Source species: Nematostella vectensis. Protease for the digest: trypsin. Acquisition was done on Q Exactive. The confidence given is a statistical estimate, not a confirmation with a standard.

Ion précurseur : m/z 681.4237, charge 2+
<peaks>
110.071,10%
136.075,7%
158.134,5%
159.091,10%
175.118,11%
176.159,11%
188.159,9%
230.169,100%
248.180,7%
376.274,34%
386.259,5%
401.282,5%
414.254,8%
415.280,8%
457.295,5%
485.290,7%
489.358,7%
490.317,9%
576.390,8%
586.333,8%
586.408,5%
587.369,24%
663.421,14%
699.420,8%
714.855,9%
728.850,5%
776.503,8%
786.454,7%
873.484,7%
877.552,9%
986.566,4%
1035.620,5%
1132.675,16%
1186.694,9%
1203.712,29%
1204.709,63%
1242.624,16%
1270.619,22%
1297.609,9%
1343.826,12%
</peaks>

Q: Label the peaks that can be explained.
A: 230.169 -> cleaved tag, 376.274 -> y1, 663.421 -> y4, 877.552 -> y6, 576.390 -> y3, 586.333 -> b4, 776.503 -> y5, 414.254 -> b2, 699.420 -> b5, 485.290 -> b3, 873.484 -> b7, 786.454 -> b6, 489.358 -> y2, 1035.620 -> y8, 457.295 -> a3, 386.259 -> a2, 986.566 -> b8

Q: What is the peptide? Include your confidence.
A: [+229.1629]-PSATLSSLK[+229.1629]
Confidence: confident, 99%

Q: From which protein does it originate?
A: Tudor domain-containing protein (NEMVEDRAFT_v1g245679, A7SJJ0), residues 1462 to 1470.

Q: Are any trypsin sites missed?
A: No missed sites.